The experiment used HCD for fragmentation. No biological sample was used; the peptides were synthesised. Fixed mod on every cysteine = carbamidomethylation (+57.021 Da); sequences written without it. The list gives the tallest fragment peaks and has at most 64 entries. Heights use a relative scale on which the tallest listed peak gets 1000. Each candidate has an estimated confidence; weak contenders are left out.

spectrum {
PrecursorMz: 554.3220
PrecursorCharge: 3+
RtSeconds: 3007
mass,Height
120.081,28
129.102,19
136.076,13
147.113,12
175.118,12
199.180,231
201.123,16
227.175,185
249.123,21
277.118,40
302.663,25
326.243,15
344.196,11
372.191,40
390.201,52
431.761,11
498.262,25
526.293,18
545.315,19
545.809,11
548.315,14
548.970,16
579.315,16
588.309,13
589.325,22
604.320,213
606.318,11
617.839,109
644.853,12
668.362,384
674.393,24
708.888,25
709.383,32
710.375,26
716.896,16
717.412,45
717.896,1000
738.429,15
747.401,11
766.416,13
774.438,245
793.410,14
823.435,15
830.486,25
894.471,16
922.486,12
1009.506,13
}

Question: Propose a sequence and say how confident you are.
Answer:
1. ILVTGWERAITVFR, probability 99%

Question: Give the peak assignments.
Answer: 120.081 = F immonium, 175.118 = y1, 199.180 = a2, 201.123 = int. VT, 227.175 = b2, 326.243 = b3, 431.761 = y7²⁺, 548.315 = parent-H2O³⁺, 589.325 = y9²⁺, 617.839 = y10²⁺, 668.362 = y11²⁺, 708.888 = y12-H2O²⁺, 709.383 = y12-NH3²⁺, 717.896 = y12²⁺, 774.438 = y13²⁺

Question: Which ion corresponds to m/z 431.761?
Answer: The peak at m/z 431.761 belongs to y7²⁺, i.e. the last 7 residues (RAITVFR), charge 2+.

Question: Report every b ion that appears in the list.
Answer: b2 and b3.

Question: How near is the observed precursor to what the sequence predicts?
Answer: The calculated m/z comes out at 554.3226, for an error of -1.1 ppm.